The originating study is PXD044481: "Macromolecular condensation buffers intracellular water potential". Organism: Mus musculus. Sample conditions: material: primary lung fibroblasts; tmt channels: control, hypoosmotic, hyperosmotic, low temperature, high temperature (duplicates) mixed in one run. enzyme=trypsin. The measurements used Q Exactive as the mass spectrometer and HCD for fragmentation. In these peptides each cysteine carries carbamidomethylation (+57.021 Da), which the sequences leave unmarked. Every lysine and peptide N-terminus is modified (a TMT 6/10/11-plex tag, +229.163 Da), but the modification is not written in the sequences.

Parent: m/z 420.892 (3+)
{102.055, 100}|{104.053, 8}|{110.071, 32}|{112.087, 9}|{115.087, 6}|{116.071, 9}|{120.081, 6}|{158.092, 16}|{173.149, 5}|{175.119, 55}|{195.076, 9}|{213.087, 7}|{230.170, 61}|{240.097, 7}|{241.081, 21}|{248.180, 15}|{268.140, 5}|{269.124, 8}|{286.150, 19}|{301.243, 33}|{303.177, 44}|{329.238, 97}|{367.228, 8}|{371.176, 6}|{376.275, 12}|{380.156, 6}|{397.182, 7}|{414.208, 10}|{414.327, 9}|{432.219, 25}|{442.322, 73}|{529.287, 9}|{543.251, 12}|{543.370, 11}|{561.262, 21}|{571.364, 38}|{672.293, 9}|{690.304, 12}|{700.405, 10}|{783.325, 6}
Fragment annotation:
175.119 → y1
303.177 → y2
432.219 → y3
561.262 → y4
690.304 → y5
329.238 → b1
442.322 → b2
571.364 → b3
700.405 → b4
158.092 → y1-NH3
286.150 → y2-NH3
414.208 → y3-H2O
543.251 → y4-H2O
672.293 → y5-H2O
301.243 → a1
414.327 → a2
543.370 → a3
102.055 → immonium E
112.087 → immonium R-NH3
230.170 → cleaved tag
Call: VLEEEEQR
Probability: 99%
Lower-ranked matches: n/a
PTMs: only the fixed ones; Calculated monoisotopic mass: 1259.6560 Da; Explained intensity: 77%; Cleavages seen: 7 of 7; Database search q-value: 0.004; Protein's organism: Mus musculus; Neutral mass: 1259.654 Da